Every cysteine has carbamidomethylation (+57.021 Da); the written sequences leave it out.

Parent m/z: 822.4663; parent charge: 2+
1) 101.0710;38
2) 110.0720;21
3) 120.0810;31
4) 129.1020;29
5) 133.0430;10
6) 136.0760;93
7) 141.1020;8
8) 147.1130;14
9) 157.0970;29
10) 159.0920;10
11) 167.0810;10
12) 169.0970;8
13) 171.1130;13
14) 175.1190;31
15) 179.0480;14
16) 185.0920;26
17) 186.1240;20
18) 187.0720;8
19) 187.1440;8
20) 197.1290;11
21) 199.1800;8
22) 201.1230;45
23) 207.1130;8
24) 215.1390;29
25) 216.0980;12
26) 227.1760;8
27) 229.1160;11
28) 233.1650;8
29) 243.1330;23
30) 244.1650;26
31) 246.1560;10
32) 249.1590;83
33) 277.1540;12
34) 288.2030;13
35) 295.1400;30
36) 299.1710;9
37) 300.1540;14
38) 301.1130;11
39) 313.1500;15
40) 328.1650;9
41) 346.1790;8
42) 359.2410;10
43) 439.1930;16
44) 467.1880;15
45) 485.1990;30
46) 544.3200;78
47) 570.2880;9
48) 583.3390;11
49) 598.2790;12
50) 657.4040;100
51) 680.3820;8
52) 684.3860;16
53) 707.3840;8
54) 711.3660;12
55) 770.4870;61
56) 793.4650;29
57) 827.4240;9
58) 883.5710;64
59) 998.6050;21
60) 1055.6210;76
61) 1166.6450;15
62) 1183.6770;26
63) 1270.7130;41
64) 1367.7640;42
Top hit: YIPSQGDLIIGQIAR (fairly confident)
Modifications: none
Error: +8.4 ppm
Explained intensity: 72%
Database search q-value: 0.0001
Protein match: Ribosomal RNA-processing protein 40 (NCU00693, Q7SHW1)
Protein's organism: Neurospora crassa
Precursor neutral mass: 1642.918 Da
Order taken from the database: Y1-I2, G11-Q12
Marked peaks: 101.07: Q immonium | 136.08: Y immonium | 157.10: internal PS-CO | 167.08: internal PS-H2O | 171.11: internal IG | 175.12: y1 | 185.09: internal PS | 199.18: internal LI-CO | 201.12: internal DL-CO | 216.10: internal SQ | 227.18: internal LI | 229.12: internal DL | 246.16: y2 | 249.16: a2 | 277.15: b2 | 295.14: internal PSQ-H2O | 299.17: internal IGQ | 301.11: internal QGD | 313.15: internal PSQ | 359.24: y3 | 485.20: internal PSQGD | 544.32: y5 | 583.34: y11-H2O^2+ | 598.28: internal PSQGDL | 657.40: y6 | 684.39: y13^2+ | 770.49: y7 | 883.57: y8 | 998.61: y9 | 1055.62: y10 | 1166.65: y11-NH3 | 1183.68: y11 | 1270.71: y12 | 1367.76: y13

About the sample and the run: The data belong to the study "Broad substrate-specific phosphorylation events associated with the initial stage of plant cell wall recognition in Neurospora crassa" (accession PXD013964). The specimen is from Neurospora crassa. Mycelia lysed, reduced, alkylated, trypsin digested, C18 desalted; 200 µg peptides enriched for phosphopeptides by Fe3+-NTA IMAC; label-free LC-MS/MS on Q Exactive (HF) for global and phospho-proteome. The sample: strain: FGSC 2489; genotype: wild type; medium: Vogel's salts, pre-grown on 2% sucrose; treatment: glucomannodextrins; dose: 2 mM; time: 2 minute. Protease for the digest: trypsin.